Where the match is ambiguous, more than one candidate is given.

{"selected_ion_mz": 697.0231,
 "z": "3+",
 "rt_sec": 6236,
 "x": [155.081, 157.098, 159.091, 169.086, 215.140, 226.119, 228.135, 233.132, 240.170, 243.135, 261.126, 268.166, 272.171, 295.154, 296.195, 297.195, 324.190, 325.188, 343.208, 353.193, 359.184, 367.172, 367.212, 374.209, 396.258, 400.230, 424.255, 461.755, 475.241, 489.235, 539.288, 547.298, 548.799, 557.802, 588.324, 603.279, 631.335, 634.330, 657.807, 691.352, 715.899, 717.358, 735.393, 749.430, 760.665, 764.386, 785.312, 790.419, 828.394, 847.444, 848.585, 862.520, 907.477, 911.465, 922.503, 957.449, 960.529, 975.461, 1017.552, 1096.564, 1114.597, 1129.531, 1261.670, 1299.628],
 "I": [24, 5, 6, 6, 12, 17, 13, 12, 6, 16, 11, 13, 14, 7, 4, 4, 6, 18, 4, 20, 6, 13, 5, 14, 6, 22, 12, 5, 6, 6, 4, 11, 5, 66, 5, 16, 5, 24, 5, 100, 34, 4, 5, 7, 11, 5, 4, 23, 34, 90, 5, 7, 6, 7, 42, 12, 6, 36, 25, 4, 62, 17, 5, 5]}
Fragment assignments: 691.352 is y7, 847.444 is y9, 557.802 is y12++, 1114.597 is y12, 975.461 is b9, 828.394 is b8, 1017.552 is y11, 155.081 is internal GP, 634.330 is y6, 790.419 is y8, 400.230 is y4, 325.188 is internal PGLG, 1129.531 is b11, 226.119 is internal PQ, 603.279 is b6, 272.171 is y2, 374.209 is b3, 228.135 is internal GLG, 268.166 is internal PGL, 957.449 is b9-H2O, 424.255 is internal PGLGV, 233.132 is a2, 261.126 is b2, 547.298 is y5, 911.465 is b9-CH4SO, 960.529 is y10, 489.235 is b4, 1261.670 is y13, 1299.628 is b13, 631.335 is y13++, 548.799 is y12-H2O++, 157.098 is internal GV, 343.208 is y3
Possible identities:
#1 M[Oxidation]LLDGGPQFPGLGVGSFGAPR | 99%
Mods: oxidation on M1 | Calculated mass: 2088.0462 Da | Cleavages seen: 16 of 20 | Protein's organism: Homo sapiens | Stretches of unproven order: M1-L2, P7-Q8, P20-R21

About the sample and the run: The specimen is from Homo sapiens. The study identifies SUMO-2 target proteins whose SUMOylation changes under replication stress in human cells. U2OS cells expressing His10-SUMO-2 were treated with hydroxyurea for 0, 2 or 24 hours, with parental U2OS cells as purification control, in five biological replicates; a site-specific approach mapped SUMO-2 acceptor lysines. Sample conditions: strain: U2OS; extract: His10-SUMO-2 conjugate purification (denaturing). MS/MS fragmentation: HCD.